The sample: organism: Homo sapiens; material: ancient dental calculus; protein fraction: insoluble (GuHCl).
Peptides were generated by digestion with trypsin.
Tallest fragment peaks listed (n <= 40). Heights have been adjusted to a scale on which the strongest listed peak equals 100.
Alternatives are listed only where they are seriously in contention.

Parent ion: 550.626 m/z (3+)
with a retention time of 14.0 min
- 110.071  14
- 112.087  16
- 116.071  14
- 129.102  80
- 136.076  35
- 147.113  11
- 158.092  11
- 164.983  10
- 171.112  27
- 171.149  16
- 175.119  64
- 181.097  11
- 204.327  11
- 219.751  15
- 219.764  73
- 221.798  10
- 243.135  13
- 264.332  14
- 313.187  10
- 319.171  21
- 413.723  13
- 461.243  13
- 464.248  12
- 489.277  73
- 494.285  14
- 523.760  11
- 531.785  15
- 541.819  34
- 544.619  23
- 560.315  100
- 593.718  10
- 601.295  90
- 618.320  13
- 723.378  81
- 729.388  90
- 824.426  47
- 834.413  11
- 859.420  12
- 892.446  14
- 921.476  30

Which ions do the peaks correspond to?
y1 175.119
y3 319.171
y5 489.277
y6 560.315
y7 723.378
y8 824.426
y9 921.476
y9++ 461.243
b5 601.295
b6 729.388
b7++ 413.723
b8++ 464.248
y1-NH3 158.092
prec-H2O+++ 544.619
internal-GL 171.112
imm R-NH3 112.087
imm Y 136.076

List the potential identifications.
* LRESDKPTYAGLGSR 99%